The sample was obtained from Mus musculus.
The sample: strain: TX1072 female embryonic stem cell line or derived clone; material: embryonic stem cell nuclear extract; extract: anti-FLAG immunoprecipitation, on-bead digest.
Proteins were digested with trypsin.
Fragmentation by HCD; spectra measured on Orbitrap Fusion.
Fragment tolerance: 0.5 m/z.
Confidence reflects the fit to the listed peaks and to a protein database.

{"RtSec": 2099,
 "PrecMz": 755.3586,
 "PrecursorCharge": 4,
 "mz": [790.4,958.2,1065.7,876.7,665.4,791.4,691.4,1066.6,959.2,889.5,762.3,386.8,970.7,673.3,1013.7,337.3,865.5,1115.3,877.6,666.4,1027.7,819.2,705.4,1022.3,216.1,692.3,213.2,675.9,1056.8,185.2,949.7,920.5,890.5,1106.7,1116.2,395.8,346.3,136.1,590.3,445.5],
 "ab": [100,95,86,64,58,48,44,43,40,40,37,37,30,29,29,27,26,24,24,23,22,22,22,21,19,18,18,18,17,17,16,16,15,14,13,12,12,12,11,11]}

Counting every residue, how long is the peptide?
Number of residues: 25.

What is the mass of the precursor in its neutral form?
Result 3017.405 Da; calc: (m/z − 1.00728) × 4.

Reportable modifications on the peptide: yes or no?
No modification to report.

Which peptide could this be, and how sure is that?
{"RQSSMTVVSQYDNLEDYHSLPQHQR": "confident"}

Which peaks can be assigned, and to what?
imm. Y 136.1
b(6)^2+ 346.3
b(7)^2+ 395.8
b(8)^2+ 445.5
b(5) 590.3
y(5) 665.4
y(5) isotope 666.4
b(6)-H2O 673.3
b(6) 691.4
b(6) isotope 692.3
y(11)^2+ 705.4
y(12)^2+ 762.3
b(7) 790.4
b(7) isotope 791.4
y(13)^2+ 819.2
y(7) 865.5
y(14)^2+ 876.7
b(8) 889.5
b(8) isotope 890.5
y(15)^2+ 958.2
y(16)^2+ 1022.3
y(17)^2+ 1065.7
y(18)^2+ 1115.3

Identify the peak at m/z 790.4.
m/z 790.4 is b(7): the first 7 residues (RQSSMTV), charge 1+.

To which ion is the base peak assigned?
Identity of m/z 790.4: b(7) - the first 7 residues (RQSSMTV), charge 1+.

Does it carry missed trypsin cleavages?
1 missed: after R1.

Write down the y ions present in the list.
y5, y7, y11, y12, y13, y14, y15, y16, y17 and y18.